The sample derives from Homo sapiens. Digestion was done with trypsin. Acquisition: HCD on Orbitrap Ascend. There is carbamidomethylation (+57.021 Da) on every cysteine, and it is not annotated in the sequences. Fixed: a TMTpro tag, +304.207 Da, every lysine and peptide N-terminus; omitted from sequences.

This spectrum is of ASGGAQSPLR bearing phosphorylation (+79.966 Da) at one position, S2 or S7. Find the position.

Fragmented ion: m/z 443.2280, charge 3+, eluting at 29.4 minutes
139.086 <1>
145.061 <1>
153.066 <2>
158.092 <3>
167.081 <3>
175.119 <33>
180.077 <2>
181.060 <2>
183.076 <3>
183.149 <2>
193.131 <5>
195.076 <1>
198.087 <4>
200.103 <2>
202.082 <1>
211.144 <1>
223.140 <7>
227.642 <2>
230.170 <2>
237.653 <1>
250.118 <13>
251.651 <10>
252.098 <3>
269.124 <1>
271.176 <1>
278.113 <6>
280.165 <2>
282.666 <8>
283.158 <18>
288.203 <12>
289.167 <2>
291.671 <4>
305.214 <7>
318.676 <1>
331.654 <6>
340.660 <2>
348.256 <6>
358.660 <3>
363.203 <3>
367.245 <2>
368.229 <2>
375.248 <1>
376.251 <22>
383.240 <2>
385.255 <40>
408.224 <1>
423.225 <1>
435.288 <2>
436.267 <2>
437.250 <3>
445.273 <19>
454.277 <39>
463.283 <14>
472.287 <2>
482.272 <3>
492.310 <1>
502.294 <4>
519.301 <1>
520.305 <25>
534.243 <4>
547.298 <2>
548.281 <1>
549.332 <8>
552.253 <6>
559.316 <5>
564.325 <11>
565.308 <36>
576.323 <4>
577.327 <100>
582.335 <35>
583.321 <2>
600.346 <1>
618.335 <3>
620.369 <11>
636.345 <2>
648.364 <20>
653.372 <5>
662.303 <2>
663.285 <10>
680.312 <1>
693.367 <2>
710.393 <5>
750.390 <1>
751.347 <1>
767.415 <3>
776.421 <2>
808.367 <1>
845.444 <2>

The observation of b3 at 520.305, b4 at 577.327 and b5 at 648.364 is consistent with S7 and inconsistent with S2. Localized to S7: ASGGAQS(+79.97)PLR.

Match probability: 99%
Annotated peaks: 145.061 SG internal, 158.092 y1-NH3, 175.119 y1, 183.149 PL-CO internal, 193.131 y3 2+, 200.103 AQ internal, 202.082 SGG internal, 211.144 PL internal, 227.642 y4-H3PO4 2+, 271.176 y2-NH3, 288.203 y2, 291.671 y5-H3PO4 2+, 305.214 cleaved tag, 331.654 y5-H2O 2+, 340.660 y5 2+, 348.256 a1, 367.245 y3-H2O, 368.229 y3-NH3, 376.251 b1, 385.255 y3, 435.288 a2, 445.273 b2-H2O, 454.277 y4-H3PO4, 463.283 b2, 492.310 a3, 502.294 b3-H2O, 520.305 b3, 534.243 y4-H2O, 549.332 a4, 552.253 y4, 559.316 b4-H2O, 577.327 b4, 582.335 y5-H3PO4, 620.369 a5, 648.364 b5, 653.372 y6-H3PO4, 662.303 y5-H2O, 663.285 y5-NH3, 680.312 y5, 710.393 y7-H3PO4, 751.347 y6, 767.415 y8-H3PO4, 776.421 b6, 808.367 y7, 845.444 b7-H3PO4